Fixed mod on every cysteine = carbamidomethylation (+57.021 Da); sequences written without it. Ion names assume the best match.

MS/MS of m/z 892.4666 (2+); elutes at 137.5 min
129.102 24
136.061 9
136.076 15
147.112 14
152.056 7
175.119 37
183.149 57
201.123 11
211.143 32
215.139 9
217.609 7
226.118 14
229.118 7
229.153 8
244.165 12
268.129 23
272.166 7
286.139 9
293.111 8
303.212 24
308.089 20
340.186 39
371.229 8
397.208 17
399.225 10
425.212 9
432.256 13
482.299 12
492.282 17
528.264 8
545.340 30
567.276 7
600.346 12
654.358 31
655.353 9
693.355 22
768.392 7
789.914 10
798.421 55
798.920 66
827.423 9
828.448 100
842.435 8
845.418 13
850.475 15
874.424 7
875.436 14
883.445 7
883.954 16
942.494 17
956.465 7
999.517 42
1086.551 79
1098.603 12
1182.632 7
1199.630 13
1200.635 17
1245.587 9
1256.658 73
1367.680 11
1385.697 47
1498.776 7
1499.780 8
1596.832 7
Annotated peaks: 175.119 -> y1 | 303.212 -> y2 | 432.256 -> y3 | 545.340 -> y4 | 828.448 -> y7 | 942.494 -> y8 | 999.517 -> y9 | 1086.551 -> y10 | 1199.630 -> y11 | 1256.658 -> y12 | 1385.697 -> y13 | 693.355 -> y13^2+ | 1498.776 -> y14 | 798.421 -> y15^2+ | 286.139 -> b3 | 399.225 -> b4 | 528.264 -> b5 | 956.465 -> b10 | 1367.680 -> y13-H2O | 789.914 -> y15-NH3^2+ | 268.129 -> b3-H2O | 567.276 -> b6-H2O | 371.229 -> a4 | 883.445 -> parent-H2O^2+ | 883.954 -> parent-NH3^2+ | 183.149 -> PI-CO internal | 201.123 -> LS internal | 211.143 -> PI internal | 229.118 -> DI internal | 340.186 -> PIE internal | 397.208 -> PIEG internal | 798.920 -> y15^2+ isotope | 1200.635 -> y11 isotope | 1499.780 -> y14 isotope
ID: TSPIEGLSGNPADIEKR
Estimated confidence: 0.99
Modified residues: none
Formula: C75H126N22O28
Intensity explained: 73%
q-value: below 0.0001
Source protein: P-type Ca(2+) transporter (atp2b4, Q05AP2)
Location: 61-77

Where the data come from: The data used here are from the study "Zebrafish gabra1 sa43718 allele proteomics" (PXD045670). organism=Danio rerio. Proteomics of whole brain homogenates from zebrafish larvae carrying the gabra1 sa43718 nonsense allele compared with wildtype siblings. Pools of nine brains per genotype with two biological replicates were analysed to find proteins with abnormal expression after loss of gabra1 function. Proteolysis was carried out with trypsin. Instrument = Q Exactive.